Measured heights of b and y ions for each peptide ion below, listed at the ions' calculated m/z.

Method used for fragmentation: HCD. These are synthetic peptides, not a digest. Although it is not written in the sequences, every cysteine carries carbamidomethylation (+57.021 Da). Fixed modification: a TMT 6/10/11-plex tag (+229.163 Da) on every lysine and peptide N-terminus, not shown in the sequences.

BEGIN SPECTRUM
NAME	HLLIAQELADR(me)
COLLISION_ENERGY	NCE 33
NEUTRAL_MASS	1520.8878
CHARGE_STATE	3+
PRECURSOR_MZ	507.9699
m/z (Th) | rel. int. | ion
--- | --- | ---
189.13 | 210 | y1
240.66 | 120 | b2++
297.20 | 380 | b3++
304.16 | 80 | y2
353.74 | 230 | b4++
367.23 | 260 | b1
373.20 | 30 | y6++
375.20 | 280 | y3
389.26 | 100 | b5++
408.71 | 10 | y7++
453.29 | 90 | b6++
480.31 | 819 | b2
488.28 | 390 | y4
517.81 | 60 | b7++
593.40 | 999 | b3
617.33 | 470 | y5
706.48 | 250 | b4
745.38 | 330 | y6
777.52 | 160 | b5
816.42 | 440 | y7
905.58 | 20 | b6
929.51 | 90 | y8
1034.62 | 20 | b7
END SPECTRUM

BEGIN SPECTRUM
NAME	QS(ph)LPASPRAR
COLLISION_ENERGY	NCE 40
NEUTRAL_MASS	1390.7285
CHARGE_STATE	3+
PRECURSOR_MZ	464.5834
m/z (Th) | rel. int. | ion
--- | --- | ---
175.12 | 619 | y1
246.16 | 210 | y2
250.16 | 290 | y4++
293.67 | 150 | y5++
329.19 | 60 | y6++
358.23 | 569 | b1
377.72 | 999 | y7++
434.26 | 320 | y8++
499.31 | 240 | y4
525.23 | 60 | b2
586.34 | 190 | y5
657.38 | 170 | y6
754.43 | 579 | y7
END SPECTRUM

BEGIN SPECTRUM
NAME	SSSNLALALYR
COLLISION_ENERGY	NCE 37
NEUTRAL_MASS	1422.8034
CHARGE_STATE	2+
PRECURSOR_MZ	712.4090
m/z (Th) | rel. int. | ion
--- | --- | ---
175.12 | 679 | y1
317.20 | 200 | b1
338.18 | 120 | y2
404.23 | 90 | b2
451.27 | 80 | y3
491.27 | 90 | b3
522.30 | 100 | y4
605.31 | 539 | b4
635.39 | 90 | y5
706.42 | 130 | y6
718.39 | 440 | b5
789.43 | 999 | b6
819.51 | 100 | y7
902.51 | 400 | b7
933.55 | 90 | y8
973.55 | 539 | b8
1020.58 | 150 | y9
1086.64 | 140 | b9
1107.62 | 250 | y10
END SPECTRUM

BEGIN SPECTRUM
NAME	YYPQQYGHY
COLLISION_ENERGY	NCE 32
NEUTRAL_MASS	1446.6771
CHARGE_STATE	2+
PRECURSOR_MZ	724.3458
m/z (Th) | rel. int. | ion
--- | --- | ---
319.14 | 589 | y2
376.16 | 350 | y3
393.23 | 290 | b1
539.22 | 180 | y4
556.30 | 879 | b2
633.81 | 160 | b8++
667.28 | 70 | y5
781.41 | 490 | b4
892.39 | 250 | y7
909.47 | 729 | b5
1072.53 | 430 | b6
1129.55 | 999 | b7
END SPECTRUM

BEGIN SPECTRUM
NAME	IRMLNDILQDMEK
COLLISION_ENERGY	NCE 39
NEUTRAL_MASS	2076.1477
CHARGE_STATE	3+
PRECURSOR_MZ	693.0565
m/z (Th) | rel. int. | ion
--- | --- | ---
250.18 | 30 | b2++
343.25 | 10 | b1
376.28 | 180 | y1
429.27 | 30 | b5++
486.78 | 999 | b6++
505.32 | 110 | y2
543.32 | 140 | b7++
599.86 | 70 | b8++
636.36 | 100 | y3
663.89 | 40 | b9++
721.41 | 80 | b10++
751.39 | 100 | y4
879.44 | 50 | y5
972.55 | 70 | b6
992.53 | 20 | y6
1085.63 | 20 | b7
1105.61 | 10 | y7
1198.72 | 10 | b8
END SPECTRUM

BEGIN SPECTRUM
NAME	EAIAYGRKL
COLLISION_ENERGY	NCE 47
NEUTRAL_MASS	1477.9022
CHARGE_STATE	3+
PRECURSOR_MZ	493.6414
m/z (Th) | rel. int. | ion
--- | --- | ---
132.10 | 20 | y1
323.23 | 10 | y3++
351.74 | 10 | y4++
359.21 | 559 | b1
430.25 | 999 | b2
433.28 | 20 | y5++
468.80 | 30 | y6++
489.36 | 200 | y2
495.78 | 30 | b7++
525.34 | 20 | y7++
543.33 | 579 | b3
560.86 | 50 | y8++
614.37 | 320 | b4
777.43 | 40 | b5
834.46 | 40 | b6
936.58 | 30 | y6
990.56 | 20 | b7
1049.67 | 10 | y7
1120.70 | 10 | y8
END SPECTRUM